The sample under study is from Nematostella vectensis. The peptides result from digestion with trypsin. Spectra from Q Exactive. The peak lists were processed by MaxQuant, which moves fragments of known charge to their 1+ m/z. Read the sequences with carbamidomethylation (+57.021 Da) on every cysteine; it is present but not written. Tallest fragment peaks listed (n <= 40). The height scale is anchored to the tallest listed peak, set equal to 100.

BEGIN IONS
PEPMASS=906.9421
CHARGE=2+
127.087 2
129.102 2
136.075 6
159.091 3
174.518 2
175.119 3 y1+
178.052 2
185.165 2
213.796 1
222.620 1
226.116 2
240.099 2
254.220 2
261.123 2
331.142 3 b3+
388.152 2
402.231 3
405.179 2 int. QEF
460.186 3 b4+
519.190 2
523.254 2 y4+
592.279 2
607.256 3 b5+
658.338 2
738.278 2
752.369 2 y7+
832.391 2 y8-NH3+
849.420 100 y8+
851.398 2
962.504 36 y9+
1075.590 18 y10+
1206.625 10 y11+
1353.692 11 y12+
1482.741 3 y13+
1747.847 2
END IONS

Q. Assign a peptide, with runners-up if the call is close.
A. AMQEFMLLPTGASNFR
Conf.: 0.99

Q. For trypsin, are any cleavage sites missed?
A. None present.